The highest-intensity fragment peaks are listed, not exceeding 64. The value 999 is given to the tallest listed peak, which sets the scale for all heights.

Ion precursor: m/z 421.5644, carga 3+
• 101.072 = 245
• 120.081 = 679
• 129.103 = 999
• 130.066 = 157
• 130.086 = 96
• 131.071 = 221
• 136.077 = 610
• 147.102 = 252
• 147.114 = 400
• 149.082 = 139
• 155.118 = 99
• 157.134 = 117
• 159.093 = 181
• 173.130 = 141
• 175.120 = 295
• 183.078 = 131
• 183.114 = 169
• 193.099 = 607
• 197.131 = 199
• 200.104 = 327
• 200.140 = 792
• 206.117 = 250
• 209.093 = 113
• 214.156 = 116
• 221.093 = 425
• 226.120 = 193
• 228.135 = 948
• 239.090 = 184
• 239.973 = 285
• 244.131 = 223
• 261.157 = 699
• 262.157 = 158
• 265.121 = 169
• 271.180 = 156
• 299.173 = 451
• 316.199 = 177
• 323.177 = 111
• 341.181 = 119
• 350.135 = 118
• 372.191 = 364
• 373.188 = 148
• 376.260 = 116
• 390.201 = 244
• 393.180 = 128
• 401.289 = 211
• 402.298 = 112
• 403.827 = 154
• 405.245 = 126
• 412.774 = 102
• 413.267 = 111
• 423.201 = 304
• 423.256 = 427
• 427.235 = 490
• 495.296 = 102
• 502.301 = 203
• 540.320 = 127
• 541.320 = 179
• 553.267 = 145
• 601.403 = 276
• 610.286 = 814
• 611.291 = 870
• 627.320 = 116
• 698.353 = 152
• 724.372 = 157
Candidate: NLAQLLGYENK
Reliability: 0.99
Modifications: none; Formula: C56H91N15O18; Bonds covered: 9 of 10; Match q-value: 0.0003; Protein's organism: Saccharomyces cerevisiae; Neutral mass: 1261.671 Da; Residues whose order the peaks leave open: N1-L2
Marked peaks: 147.114 (y(1)) | 261.157 (y(2)) | 390.201 (y(3)) | 553.267 (y(4)) | 610.286 (y(5)) | 228.135 (b(2)) | 299.173 (b(3)) | 427.235 (b(4)) | 540.320 (b(5)) | 129.103 (y(1)-H2O) | 130.086 (y(1)-NH3) | 244.131 (y(2)-NH3) | 372.191 (y(3)-H2O) | 200.140 (a(2)) | 271.180 (a(3)) | 350.135 (int(GYE)) | 101.072 (imm(Q)) | 136.077 (imm(Y))

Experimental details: Sample: Saccharomyces cerevisiae. Conditions of this sample: material: mitochondria; genotype: wild type; method: Orbitrap Exploris 480, DDA positive mode. The proteins underwent trypsin digestion. Which fragmentation method? HCD.